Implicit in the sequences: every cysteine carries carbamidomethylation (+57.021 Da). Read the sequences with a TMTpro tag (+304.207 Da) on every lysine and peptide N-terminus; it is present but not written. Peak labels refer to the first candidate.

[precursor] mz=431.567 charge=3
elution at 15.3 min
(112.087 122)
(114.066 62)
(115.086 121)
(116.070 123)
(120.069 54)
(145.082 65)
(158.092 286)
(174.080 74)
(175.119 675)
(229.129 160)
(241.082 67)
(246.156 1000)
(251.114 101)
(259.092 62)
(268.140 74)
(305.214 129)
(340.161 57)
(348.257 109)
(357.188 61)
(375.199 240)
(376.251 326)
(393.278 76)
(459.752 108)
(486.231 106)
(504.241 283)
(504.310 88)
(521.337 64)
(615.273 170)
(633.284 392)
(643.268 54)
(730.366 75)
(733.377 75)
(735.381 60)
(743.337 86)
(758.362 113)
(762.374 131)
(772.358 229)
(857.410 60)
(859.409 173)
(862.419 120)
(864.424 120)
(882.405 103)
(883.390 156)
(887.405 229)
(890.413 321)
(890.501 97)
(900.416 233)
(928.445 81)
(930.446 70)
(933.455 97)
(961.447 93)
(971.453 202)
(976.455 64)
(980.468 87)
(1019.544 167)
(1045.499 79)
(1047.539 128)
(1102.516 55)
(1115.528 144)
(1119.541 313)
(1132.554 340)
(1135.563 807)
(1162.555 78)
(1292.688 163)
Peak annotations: y1 175.119; y2 246.156; y3 375.199; y4 504.241; y5 633.284; b1 376.251; b2 504.310; b5^2+ 459.752; b6 1047.539; y1-NH3 158.092; y2-NH3 229.129; y3-H2O 357.188; y4-H2O 486.231; y5-H2O 615.273; y6-NH3 772.358; y7-NH3 900.416; a1 348.257; a6 1019.544; prec 1292.688; internal EE-H2O 241.082; internal EE 259.092; imm(R-NH3) 112.087; cleaved tag 305.214
Match: AQREEEAR
Probability: 99%
Monoisotopic mass: 1291.6805 Da | Intensity explained: 50% | Backbone bonds with an ion: 7 of 7 | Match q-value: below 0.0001 | Measured neutral mass: 1291.679 Da

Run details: Origin (species): Mus musculus. The proteins were cleaved with trypsin. Instrument = Orbitrap Fusion Lumos.